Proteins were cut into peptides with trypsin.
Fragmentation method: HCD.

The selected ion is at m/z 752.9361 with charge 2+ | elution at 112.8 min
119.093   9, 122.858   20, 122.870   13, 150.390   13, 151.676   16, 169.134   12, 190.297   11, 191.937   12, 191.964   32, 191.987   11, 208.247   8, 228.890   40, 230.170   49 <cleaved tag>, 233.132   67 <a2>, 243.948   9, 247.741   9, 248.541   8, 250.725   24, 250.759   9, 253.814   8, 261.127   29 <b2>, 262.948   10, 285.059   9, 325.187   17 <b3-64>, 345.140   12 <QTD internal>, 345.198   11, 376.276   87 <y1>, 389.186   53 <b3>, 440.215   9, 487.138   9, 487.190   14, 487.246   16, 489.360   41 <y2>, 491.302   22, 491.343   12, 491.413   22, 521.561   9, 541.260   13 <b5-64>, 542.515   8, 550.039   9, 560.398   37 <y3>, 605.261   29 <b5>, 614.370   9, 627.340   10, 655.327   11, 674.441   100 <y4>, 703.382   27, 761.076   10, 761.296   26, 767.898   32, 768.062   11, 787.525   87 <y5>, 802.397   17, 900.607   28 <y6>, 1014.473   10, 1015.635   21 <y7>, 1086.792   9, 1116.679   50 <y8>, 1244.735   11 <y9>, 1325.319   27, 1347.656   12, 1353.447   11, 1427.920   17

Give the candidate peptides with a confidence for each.
M[+15.9949]IQTDIINAIK[+229.1629]
How sure: firm, 99%

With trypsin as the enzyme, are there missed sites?
No, none.

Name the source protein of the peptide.
DHH family phosphoesterase (BWR10_03570, A0AAP7FZB0), residues 1 to 11 (other genes whose proteins hold it: 2).